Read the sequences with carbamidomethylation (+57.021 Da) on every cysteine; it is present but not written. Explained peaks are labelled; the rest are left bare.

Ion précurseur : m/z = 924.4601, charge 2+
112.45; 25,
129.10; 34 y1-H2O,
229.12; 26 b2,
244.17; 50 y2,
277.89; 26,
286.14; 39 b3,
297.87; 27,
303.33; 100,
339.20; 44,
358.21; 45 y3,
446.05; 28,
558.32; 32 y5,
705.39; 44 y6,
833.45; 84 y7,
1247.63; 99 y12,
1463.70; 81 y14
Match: EVGVDTGGSNVQFSINPK, 0.99
Chemical formula: C79H126N22O29
Mass error: -0.2 ppm
Matched intensity: 68%
Cleavages seen: 9 of 17
Order taken from the database: E1-V2, D5-T6, G7-V11, S14-I15, P17-K18

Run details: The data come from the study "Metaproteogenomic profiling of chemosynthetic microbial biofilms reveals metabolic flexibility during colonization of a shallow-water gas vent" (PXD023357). Sample conditions: organism: microbial mat metagenome (Epsilon- and Gammaproteobacteria); material: filamentous microbial biofilm; setting: shallow-water marine gas vent, about 3 m depth; extract: total protein, Laemmli buffer and urea, in-gel trypsin digest; method: label-free nanoLC-MS/MS, C18, Q Exactive HF, data-dependent acquisition. The proteins were cleaved with trypsin.